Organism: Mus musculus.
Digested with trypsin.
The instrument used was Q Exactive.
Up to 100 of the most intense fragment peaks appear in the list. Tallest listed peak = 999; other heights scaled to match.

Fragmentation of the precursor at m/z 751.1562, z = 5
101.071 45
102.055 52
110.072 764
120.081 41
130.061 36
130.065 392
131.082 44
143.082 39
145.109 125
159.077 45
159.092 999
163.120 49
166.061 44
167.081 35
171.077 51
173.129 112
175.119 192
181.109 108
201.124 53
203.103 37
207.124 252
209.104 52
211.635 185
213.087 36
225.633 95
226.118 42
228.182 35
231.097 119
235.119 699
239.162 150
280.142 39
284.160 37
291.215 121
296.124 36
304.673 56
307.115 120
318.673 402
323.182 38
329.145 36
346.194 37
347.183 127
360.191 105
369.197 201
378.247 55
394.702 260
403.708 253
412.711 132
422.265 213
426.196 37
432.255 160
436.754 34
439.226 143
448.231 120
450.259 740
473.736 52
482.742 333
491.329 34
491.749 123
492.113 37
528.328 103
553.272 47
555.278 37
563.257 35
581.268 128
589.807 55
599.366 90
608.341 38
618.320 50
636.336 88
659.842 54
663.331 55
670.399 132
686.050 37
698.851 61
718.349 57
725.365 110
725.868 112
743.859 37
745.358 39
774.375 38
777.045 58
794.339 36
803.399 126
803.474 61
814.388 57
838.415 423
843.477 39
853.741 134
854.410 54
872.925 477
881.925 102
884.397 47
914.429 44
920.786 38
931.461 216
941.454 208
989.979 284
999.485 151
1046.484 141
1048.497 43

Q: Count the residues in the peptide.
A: 33 residues long.

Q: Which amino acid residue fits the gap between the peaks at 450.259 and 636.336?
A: The distance between the peaks is 186.077, which fits the residue mass of tryptophan (W), 186.079.

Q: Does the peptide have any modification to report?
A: Yep: an iTRAQ 4-plex tag on the N-terminus, phosphorylation on S18 and an iTRAQ 4-plex tag on K22.

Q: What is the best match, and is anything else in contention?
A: [iTRAQ4plex]-APHWTSASLTEAAAHPHS[Phospho]PEMK[iTRAQ4plex]DQGGAGEGLSR
Chance of being right: 95%

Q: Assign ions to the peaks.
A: 175.12 is y1, 432.26 is y4, 618.32 is y6, 803.40 is y9, 931.46 is y10, 1046.48 is y11, 659.84 is y12^2+, 725.37 is y13^2+, 450.26 is b3, 225.63 is b3^2+, 636.34 is b4, 318.67 is b4^2+, 369.20 is b5^2+, 412.71 is b6^2+, 448.23 is b7^2+, 491.75 is b8^2+, 663.33 is b11^2+, 698.85 is b12^2+, 838.42 is b15^2+, 914.43 is y10-NH3, 872.93 is y16-H3PO4^2+, 941.45 is y17-H3PO4^2+, 360.19 is b5-H2O^2+, 403.71 is b6-H2O^2+, 439.23 is b7-H2O^2+, 482.74 is b8-H2O^2+, 589.81 is b10-H2O^2+, 989.98 is b18-H3PO4^2+, 422.27 is a3, 608.34 is a4, 131.08 is SA-CO internal, 143.08 is AA internal, 159.08 is SA internal, 173.13 is SL-CO internal, 181.11 is AH-CO internal, 201.12 is SL internal, 203.10 is TE-CO internal, 207.12 is PH-CO internal, 209.10 is AH internal, 213.09 is TE-H2O internal, 231.10 is TE internal, 235.12 is PH internal, 280.14 is AAH internal, 101.07 is immonium Q, 102.06 is immonium E, 110.07 is immonium H, 159.09 is immonium W, 145.11 is whole tag, 725.87 is y13^2+ isotope

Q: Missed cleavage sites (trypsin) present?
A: 1 found, after K22.